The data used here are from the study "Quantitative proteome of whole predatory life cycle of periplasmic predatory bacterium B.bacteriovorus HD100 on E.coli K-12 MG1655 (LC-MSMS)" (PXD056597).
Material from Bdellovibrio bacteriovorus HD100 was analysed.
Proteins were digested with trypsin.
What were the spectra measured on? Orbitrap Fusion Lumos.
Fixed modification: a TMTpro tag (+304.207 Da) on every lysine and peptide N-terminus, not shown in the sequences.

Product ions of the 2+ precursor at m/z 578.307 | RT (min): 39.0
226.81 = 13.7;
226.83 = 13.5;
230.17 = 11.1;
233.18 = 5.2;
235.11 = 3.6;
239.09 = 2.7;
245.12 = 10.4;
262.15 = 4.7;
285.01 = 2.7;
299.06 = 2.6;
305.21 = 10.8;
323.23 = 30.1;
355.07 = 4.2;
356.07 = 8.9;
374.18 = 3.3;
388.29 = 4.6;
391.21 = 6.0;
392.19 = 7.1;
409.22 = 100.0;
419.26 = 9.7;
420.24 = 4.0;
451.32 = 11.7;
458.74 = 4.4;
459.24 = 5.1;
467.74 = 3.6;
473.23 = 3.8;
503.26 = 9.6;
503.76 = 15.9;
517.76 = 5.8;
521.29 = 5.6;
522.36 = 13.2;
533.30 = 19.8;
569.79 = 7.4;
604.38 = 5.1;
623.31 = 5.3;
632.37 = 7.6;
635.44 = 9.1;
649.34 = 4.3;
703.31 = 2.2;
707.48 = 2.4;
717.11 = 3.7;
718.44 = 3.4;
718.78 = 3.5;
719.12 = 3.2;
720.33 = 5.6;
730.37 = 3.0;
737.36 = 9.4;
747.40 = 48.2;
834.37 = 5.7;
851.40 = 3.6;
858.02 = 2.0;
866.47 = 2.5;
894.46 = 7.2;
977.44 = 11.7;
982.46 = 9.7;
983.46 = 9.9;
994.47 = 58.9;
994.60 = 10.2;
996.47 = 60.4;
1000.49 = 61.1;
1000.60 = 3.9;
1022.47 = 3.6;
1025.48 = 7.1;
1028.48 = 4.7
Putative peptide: NNVDFSR
Conf.: 95%
Formula: C43[13C]7H79N13[15N]2O16 | Monoisotopic mass: 1154.6005 Da | Cleavages seen: 5 of 6 | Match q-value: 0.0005 | Source protein: UvrABC system protein B (uvrB, Q6MKS1) | Residues: 242-248 | Observed mass: 1154.599 Da | Stretches of unproven order: S6-R7
Fragment assignments: 245.12 = y2-NH3+, 262.15 = y2+, 305.21 = cleaved tag, 391.21 = y3-H2O+, 392.19 = y3-NH3+, 409.22 = y3+, 419.26 = b1+, 533.30 = b2+, 569.79 = p-NH3++, 604.38 = a3+, 623.31 = y5+, 632.37 = b3+, 720.33 = y6-NH3+, 730.37 = b4-NH3+, 737.36 = y6+, 747.40 = b4+, 866.47 = a5+, 894.46 = b5+